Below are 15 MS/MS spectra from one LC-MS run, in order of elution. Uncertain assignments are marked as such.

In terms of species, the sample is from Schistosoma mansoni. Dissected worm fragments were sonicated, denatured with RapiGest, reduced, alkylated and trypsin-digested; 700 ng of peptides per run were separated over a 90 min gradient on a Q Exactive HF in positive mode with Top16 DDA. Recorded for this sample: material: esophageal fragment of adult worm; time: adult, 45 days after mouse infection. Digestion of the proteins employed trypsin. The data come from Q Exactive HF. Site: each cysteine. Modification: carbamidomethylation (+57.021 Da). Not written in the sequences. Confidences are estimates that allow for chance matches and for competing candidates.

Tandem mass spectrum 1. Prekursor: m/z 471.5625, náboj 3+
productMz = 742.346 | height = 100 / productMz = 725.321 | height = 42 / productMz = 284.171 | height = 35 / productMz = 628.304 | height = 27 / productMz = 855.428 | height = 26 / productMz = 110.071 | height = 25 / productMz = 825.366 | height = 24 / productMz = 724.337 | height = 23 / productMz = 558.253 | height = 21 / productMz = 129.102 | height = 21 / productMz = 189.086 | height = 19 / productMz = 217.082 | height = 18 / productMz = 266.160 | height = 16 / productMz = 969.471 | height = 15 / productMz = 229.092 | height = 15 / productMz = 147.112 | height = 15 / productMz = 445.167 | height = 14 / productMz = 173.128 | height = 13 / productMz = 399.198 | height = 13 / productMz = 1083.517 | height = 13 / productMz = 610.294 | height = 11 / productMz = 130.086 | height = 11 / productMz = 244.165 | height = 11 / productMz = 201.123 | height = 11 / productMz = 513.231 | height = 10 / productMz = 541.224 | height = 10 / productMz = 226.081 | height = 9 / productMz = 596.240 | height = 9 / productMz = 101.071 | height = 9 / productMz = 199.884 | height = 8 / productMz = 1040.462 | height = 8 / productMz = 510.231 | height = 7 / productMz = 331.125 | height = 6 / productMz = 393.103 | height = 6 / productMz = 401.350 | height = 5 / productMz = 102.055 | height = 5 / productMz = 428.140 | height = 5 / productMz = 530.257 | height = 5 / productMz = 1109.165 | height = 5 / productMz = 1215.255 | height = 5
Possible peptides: {"ISENNINTQDHK": "99%"}
Ions assigned: y(6) 742.346 | y(6)-NH3 725.321 | y(2) 284.171 | y(5) 628.304 | y(7) 855.428 | imm H 110.071 | y(6)-H2O 724.337 | b(5) 558.253 | y(1)-H2O 129.102 | SE-CO internal 189.086 | SE internal 217.082 | y(2)-H2O 266.160 | y(8) 969.471 | NN internal 229.092 | y(1) 147.112 | SENN internal 445.167 | a(2) 173.128 | y(3) 399.198 | y(9) 1083.517 | y(5)-H2O 610.294 | y(1)-NH3 130.086 | b(2) 201.123 | b(5)-NH3 541.224 | imm Q 101.071 | y(4)-NH3 510.231 | SEN internal 331.125 | imm E 102.055 | a(5) 530.257

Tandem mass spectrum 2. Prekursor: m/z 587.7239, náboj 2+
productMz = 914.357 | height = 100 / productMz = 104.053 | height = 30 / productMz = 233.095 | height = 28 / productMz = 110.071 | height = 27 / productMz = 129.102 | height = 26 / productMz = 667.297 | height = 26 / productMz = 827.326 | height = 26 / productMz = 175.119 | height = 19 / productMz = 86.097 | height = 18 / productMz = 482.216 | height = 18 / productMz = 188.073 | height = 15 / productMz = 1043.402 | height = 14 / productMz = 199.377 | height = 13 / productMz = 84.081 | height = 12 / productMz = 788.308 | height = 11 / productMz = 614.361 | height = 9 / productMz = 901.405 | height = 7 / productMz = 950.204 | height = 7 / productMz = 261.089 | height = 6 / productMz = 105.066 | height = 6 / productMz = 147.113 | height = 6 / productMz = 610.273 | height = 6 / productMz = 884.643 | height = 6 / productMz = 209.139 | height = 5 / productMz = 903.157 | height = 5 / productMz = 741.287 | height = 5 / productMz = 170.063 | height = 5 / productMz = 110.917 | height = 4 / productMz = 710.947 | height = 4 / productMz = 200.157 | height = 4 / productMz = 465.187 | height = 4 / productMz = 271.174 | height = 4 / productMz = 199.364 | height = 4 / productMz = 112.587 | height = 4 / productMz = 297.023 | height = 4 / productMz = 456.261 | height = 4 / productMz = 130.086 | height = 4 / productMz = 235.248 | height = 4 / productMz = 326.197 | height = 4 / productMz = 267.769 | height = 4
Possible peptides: {"MESCGQFCR": "99%"}
Ions assigned: y(7) 914.357 | imm M 104.053 | a(2) 233.095 | y(5) 667.297 | y(6) 827.326 | y(1) 175.119 | y(3) 482.216 | y(8) 1043.402 | b(2) 261.089 | y(4) 610.273 | y(3)-NH3 465.187

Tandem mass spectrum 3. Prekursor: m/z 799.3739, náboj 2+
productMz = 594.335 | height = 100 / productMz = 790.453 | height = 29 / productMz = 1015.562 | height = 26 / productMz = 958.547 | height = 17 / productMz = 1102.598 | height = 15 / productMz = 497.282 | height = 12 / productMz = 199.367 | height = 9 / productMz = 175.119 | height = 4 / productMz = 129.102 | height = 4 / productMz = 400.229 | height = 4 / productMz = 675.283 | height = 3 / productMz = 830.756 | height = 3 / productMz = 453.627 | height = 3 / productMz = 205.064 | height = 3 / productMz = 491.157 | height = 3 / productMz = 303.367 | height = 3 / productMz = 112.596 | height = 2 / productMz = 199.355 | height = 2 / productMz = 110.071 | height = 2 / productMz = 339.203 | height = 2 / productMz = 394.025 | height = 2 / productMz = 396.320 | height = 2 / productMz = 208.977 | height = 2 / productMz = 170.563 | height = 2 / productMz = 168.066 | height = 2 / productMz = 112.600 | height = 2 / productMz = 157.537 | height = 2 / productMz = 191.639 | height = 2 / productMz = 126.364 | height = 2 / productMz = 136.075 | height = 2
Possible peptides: {"GM(ox)M(ox)GSSGPAPVPPPAGR": "99%"}
Ions assigned: y(6) 594.335 | y(8) 790.453 | y(11) 1015.562 | y(10) 958.547 | y(12) 1102.598 | y(5) 497.282 | y(1) 175.119 | y(4) 400.229 | b(2) 205.064

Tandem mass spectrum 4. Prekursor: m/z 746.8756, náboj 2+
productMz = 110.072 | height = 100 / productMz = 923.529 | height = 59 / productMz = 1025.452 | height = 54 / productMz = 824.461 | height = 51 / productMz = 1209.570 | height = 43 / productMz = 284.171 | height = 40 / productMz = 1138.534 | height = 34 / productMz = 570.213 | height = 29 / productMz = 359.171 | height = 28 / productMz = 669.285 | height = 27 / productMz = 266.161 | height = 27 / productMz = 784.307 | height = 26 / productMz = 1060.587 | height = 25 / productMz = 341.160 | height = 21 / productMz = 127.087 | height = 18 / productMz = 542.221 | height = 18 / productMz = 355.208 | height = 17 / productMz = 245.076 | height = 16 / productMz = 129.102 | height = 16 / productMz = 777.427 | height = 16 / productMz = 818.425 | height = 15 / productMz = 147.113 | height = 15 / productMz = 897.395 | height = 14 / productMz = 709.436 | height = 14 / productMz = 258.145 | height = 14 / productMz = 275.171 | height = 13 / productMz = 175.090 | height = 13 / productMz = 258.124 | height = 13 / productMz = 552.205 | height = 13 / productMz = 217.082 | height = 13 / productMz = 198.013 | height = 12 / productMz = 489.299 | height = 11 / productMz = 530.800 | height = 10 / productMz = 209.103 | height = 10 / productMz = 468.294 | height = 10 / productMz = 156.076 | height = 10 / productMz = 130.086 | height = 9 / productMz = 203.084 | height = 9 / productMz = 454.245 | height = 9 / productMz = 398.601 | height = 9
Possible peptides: {"DESTHVDLQLAHK": "90%"}
Ions assigned: imm H 110.072 | y(8) 923.529 | b(9) 1025.452 | y(7) 824.461 | b(11) 1209.570 | y(2) 284.171 | b(10) 1138.534 | b(5) 570.213 | b(6) 669.285 | y(2)-H2O 266.161 | b(7) 784.307 | y(9) 1060.587 | a(5) 542.221 | y(3) 355.208 | b(2) 245.076 | y(1)-H2O 129.102 | y(1) 147.113 | b(8) 897.395 | y(6) 709.436 | b(5)-H2O 552.205 | a(2) 217.082 | y(9)^2 530.800 | AH internal 209.103 | y(4) 468.294 | y(1)-NH3 130.086

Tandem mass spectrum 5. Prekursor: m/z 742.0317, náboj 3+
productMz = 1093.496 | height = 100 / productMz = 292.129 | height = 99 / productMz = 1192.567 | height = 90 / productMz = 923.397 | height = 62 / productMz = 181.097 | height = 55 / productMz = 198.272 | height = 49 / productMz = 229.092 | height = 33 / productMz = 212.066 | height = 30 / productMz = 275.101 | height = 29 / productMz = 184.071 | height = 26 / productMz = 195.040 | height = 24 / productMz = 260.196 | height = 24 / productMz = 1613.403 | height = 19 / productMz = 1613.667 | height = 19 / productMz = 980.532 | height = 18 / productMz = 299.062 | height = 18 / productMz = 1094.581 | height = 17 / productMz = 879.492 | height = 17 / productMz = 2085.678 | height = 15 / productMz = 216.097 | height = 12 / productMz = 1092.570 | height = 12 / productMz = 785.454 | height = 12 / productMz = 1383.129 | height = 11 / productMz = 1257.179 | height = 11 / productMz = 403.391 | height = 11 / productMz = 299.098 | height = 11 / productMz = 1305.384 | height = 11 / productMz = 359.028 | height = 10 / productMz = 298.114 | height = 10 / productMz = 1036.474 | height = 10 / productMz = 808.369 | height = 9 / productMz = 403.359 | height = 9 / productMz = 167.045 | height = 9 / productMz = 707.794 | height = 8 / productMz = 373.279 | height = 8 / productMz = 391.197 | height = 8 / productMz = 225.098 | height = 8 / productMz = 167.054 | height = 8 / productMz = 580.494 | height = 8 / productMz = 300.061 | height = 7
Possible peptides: {"NNSQSIENDKNTSQQYILK": "90%"}
Ions assigned: b(2) 229.092 | b(2)-NH3 212.066 | y(2) 260.196 | y(8) 980.532 | y(9) 1094.581 | y(7) 879.492 | b(3)-NH3 299.098 | b(3)-H2O 298.114 | y(3) 373.279

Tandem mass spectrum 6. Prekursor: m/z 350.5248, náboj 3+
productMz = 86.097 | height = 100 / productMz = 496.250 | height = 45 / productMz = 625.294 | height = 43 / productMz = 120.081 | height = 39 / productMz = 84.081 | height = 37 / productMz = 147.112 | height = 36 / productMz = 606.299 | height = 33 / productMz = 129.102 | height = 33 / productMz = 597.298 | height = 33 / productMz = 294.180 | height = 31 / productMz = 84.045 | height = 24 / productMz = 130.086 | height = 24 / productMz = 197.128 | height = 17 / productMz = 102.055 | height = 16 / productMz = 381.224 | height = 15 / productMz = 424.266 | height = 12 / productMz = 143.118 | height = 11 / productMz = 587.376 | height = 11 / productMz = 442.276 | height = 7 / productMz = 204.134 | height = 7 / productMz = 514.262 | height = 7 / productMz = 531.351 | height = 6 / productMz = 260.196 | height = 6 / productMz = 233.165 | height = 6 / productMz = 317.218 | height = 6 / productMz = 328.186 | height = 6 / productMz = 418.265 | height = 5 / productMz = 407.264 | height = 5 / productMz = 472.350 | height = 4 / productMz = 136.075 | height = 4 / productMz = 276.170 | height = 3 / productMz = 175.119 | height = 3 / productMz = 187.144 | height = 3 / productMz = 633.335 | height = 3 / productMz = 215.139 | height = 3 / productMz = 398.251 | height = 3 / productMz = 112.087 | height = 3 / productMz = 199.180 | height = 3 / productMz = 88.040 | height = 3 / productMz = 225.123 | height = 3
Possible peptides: {"ELRDELFK": "99%"}
Ions assigned: imm L/I 86.097 | b(4)-H2O 496.250 | b(5)-H2O 625.294 | imm F 120.081 | imm K-NH3 84.081 | y(1) 147.112 | y(1)-H2O 129.102 | y(2) 294.180 | imm E-H2O 84.045 | y(1)-NH3 130.086 | a(1) 102.055 | b(3)-H2O 381.224 | y(3)^2 204.134 | b(4) 514.262 | y(3) 407.264 | y(2)-H2O 276.170 | a(2) 215.139 | imm R-NH3 112.087 | imm D 88.040 | b(2)-H2O 225.123

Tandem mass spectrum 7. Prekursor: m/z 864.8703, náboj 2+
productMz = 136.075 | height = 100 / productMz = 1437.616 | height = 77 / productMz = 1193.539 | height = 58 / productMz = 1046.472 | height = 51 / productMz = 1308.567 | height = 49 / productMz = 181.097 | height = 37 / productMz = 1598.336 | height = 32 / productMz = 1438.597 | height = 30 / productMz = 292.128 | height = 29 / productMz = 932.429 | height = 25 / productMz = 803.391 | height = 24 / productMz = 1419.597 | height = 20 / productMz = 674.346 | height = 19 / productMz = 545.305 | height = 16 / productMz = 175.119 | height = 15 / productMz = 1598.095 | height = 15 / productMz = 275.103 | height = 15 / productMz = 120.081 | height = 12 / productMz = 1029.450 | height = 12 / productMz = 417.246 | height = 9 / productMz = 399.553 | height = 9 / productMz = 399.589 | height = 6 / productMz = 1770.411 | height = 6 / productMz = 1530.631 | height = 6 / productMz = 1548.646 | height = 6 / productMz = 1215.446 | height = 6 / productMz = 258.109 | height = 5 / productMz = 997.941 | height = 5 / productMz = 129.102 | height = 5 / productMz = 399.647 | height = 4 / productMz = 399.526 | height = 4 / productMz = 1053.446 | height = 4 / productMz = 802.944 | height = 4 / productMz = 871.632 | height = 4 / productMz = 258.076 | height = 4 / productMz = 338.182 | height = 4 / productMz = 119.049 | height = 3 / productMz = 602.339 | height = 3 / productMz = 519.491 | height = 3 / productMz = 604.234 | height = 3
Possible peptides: {"YQEDFNEEEQLER": "99%"}
Ions assigned: imm Y 136.075 | y(11) 1437.616 | y(9) 1193.539 | y(8) 1046.472 | y(10) 1308.567 | b(2) 292.128 | y(7) 932.429 | y(6) 803.391 | y(11)-H2O 1419.597 | y(5) 674.346 | y(4) 545.305 | y(1) 175.119 | b(2)-NH3 275.103 | imm F 120.081 | y(8)-NH3 1029.450 | y(3) 417.246 | y(12)-NH3 1548.646 | QE internal 258.109

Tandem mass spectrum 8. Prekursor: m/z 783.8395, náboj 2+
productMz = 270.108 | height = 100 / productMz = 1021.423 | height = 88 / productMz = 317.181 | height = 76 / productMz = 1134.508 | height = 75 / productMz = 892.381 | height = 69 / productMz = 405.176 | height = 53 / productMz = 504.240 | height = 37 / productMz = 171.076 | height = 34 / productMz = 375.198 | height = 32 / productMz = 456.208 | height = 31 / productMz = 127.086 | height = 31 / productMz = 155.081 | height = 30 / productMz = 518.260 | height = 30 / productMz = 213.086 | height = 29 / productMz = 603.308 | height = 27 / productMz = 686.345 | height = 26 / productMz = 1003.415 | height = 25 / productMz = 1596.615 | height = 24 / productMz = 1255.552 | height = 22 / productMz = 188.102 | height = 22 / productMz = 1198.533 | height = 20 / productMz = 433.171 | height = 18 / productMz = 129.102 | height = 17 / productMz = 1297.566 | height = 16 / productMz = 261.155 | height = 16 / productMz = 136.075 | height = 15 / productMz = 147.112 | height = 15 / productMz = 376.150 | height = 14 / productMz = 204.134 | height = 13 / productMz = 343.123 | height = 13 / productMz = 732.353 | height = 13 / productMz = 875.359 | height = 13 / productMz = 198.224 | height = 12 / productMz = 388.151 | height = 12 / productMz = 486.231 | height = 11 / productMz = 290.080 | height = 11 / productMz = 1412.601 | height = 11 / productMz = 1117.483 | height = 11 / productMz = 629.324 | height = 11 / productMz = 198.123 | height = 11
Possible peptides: {"GPDYLECEVENGGK": "99%"}
Ions assigned: b(3) 270.108 | y(9) 1021.423 | y(10) 1134.508 | y(8) 892.381 | a(4) 405.176 | y(5) 504.240 | y(4) 375.198 | a(2) 127.086 | b(2) 155.081 | PD internal 213.086 | y(6) 603.308 | y(9)-H2O 1003.415 | b(4) 433.171 | y(1)-H2O 129.102 | y(11) 1297.566 | y(3) 261.155 | imm Y 136.075 | y(1) 147.112 | PDY internal 376.150 | y(2) 204.134 | y(7) 732.353 | y(8)-NH3 875.359 | y(5)-H2O 486.231 | EC internal 290.080 | y(12) 1412.601 | y(10)-NH3 1117.483

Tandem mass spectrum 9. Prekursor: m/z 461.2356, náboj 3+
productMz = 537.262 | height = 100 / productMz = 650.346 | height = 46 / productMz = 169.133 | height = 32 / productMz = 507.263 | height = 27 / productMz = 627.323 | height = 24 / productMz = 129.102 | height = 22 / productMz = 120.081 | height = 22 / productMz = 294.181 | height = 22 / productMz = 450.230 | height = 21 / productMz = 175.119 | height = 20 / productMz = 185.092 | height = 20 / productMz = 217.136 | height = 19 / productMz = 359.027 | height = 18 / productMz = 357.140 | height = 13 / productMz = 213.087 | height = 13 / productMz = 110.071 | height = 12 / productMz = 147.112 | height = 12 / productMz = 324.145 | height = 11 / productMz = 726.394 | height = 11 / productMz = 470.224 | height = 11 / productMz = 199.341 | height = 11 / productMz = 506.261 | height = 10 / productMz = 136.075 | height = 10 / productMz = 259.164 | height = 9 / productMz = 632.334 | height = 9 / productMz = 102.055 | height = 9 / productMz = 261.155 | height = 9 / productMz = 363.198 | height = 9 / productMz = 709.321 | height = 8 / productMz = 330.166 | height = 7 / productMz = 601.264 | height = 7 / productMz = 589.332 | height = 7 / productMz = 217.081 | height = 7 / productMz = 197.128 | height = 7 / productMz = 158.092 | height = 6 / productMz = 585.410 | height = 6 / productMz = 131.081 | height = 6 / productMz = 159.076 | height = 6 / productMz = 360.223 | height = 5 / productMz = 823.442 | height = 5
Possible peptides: {"LMSASEILSSTSR": "90%"}
Ions assigned: y(5) 537.262 | y(6) 650.346 | y(4) 450.230 | y(1) 175.119 | a(2) 217.136 | y(6)-H2O 632.334 | imm E 102.055 | y(3) 363.198 | SEI internal 330.166 | b(6)-H2O 601.264 | y(1)-NH3 158.092

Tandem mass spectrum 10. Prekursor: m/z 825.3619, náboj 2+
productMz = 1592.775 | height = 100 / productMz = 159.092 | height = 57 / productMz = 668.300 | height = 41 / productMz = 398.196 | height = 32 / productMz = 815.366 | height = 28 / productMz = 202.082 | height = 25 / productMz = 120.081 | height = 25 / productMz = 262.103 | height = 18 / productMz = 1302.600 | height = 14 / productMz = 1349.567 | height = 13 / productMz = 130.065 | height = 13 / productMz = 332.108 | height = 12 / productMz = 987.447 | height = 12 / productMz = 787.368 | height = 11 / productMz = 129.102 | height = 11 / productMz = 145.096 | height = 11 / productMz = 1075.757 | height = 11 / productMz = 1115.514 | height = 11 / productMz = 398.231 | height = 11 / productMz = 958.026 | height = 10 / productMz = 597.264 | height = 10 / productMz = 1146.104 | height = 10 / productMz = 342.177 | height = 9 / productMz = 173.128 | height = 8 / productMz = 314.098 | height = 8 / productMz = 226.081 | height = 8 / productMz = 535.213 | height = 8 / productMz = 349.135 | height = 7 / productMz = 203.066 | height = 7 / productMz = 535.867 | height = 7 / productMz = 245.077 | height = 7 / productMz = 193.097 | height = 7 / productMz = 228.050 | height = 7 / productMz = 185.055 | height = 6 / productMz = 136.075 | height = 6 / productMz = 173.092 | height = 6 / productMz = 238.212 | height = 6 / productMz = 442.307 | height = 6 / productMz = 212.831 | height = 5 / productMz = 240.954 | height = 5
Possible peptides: {"TAQPPGGSSNAFWSNE": "90%"}
Ions assigned: imm W 159.092 | b(4) 398.196 | GGS internal 202.082 | imm F 120.081 | y(2) 262.103 | y(13) 1349.567 | y(3)-NH3 332.108 | a(2) 145.096 | b(12) 1115.514 | y(4) 535.213 | y(3) 349.135 | y(2)-NH3 245.077 | b(2) 173.092

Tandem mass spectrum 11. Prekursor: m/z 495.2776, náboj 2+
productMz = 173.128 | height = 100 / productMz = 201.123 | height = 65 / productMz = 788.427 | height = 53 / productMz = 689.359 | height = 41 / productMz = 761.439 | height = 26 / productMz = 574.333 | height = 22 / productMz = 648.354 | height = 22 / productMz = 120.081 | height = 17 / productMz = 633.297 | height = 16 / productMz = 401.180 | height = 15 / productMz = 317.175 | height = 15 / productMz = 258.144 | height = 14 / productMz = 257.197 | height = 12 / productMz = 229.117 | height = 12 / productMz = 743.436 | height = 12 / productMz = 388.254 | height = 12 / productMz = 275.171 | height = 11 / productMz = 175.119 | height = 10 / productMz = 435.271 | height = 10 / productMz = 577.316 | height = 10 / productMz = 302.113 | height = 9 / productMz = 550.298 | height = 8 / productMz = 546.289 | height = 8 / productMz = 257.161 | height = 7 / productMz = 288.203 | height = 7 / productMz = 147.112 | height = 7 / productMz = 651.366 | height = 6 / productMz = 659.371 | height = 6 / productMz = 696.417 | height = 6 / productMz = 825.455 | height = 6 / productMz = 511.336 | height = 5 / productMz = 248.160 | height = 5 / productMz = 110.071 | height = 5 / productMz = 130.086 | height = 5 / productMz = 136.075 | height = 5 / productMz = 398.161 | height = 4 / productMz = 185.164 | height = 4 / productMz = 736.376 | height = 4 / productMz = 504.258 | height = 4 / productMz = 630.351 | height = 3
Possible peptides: {"DLLASLETK": "95%"}
Ions assigned: a(2) 201.123 | y(7) 761.439 | y(6) 648.354 | b(2) 229.117 | y(5) 577.316 | y(1) 147.112 | y(2) 248.160 | y(1)-NH3 130.086
Apparently also in the isolation window: ARFEELNADLFR/3 at m/z 494.25, with y(1) 175.119 | y(3) 435.271 | b(4) 504.258 | y(4) 550.298 | b(5) 633.297

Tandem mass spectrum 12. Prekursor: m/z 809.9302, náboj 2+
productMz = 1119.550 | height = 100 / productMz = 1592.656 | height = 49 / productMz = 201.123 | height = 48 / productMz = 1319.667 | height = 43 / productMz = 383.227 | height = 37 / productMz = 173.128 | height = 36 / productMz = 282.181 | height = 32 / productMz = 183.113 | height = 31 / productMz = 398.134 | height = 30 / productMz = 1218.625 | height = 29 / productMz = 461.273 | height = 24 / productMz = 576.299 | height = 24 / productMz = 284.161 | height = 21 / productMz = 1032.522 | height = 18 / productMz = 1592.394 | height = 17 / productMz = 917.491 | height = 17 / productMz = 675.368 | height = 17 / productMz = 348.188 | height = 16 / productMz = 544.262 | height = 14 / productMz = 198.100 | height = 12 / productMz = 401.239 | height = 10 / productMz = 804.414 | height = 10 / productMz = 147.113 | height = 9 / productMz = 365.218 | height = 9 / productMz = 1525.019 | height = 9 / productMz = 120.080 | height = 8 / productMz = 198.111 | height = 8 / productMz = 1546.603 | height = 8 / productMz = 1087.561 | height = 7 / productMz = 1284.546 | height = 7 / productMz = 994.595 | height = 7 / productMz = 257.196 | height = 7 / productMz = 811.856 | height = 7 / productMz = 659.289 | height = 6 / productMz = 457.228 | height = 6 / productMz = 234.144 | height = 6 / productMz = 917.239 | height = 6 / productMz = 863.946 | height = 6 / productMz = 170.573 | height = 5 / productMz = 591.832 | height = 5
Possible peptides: {"VTVTVSDLEVDINSK": "99%"}
Ions assigned: y(10) 1119.550 | b(2) 201.123 | y(12) 1319.667 | b(4)-H2O 383.227 | a(2) 173.128 | b(3)-H2O 282.181 | b(2)-H2O 183.113 | y(11) 1218.625 | y(4) 461.273 | y(5) 576.299 | y(9) 1032.522 | y(8) 917.491 | y(6) 675.368 | y(3) 348.188 | b(4) 401.239 | y(7) 804.414 | y(1) 147.113 | DLEV internal 457.228 | y(2) 234.144

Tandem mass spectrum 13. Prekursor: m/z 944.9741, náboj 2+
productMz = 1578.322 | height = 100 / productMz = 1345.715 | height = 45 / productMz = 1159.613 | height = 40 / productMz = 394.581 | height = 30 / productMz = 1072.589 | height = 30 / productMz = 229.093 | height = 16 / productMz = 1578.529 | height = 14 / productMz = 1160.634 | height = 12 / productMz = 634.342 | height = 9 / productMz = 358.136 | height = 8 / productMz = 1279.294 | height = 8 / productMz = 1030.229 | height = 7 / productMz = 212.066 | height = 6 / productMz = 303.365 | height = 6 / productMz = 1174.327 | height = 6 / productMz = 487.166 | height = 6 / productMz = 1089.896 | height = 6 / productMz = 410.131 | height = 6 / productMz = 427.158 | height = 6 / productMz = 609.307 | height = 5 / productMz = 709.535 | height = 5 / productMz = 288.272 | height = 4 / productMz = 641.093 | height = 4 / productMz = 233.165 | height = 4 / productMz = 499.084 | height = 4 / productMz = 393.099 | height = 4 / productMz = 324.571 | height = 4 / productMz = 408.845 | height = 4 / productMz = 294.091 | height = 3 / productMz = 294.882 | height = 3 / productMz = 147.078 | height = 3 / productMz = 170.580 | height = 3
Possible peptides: {"NNESVSVSPDILSSLEAK": "90%"}
Ions assigned: y(13) 1345.715 | y(11) 1159.613 | y(10) 1072.589 | b(2) 229.093 | y(6) 634.342 | b(3) 358.136 | b(2)-NH3 212.066 | b(4)-H2O 427.158

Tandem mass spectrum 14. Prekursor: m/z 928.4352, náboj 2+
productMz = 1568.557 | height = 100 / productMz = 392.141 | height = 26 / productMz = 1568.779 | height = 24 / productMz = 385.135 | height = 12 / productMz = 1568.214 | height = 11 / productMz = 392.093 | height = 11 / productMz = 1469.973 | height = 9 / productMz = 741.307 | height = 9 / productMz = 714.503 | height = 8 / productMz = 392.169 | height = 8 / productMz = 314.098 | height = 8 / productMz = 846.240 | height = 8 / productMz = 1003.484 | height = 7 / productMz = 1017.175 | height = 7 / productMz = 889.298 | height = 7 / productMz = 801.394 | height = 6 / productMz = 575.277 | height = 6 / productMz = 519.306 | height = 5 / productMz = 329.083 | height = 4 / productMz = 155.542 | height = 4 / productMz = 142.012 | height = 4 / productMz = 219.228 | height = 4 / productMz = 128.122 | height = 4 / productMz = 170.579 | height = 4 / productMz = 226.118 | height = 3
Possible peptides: {"(pyro)-QSDAINELADQLDQANK": "90%"}
Ions assigned: b(4) 385.135 | b(7) 741.307 | b(3) 314.098 | y(5) 575.277

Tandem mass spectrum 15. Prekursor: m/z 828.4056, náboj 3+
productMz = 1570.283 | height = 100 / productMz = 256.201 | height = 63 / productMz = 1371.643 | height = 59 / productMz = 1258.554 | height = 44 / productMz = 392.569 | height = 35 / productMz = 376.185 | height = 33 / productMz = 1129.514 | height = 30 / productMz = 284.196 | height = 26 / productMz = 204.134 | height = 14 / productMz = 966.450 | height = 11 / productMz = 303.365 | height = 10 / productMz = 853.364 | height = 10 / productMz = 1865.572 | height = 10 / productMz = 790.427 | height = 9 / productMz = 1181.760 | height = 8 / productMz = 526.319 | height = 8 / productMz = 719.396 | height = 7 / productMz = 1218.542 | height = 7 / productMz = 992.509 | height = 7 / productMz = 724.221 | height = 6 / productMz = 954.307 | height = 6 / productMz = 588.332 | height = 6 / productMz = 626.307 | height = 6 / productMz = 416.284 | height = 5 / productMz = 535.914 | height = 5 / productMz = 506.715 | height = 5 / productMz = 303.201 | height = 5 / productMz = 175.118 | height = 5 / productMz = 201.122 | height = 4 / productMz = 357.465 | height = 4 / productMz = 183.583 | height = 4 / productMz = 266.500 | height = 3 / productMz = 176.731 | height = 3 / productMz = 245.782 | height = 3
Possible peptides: {"LFDLVVM(ox)PGGMGGSNAMASSELVGK": "40%", "LFDLVVMPGGM(ox)GGSNAMASSELVGK": "40%", "LFDLVVMPGGMGGSNAM(ox)ASSELVGK": "10%"}
Ions assigned for the first candidate: b(3) 376.185 | y(2) 204.134 | y(8) 790.427 | y(7) 719.396 | y(10) 992.509 | b(5) 588.332 | y(4) 416.284 | y(3) 303.201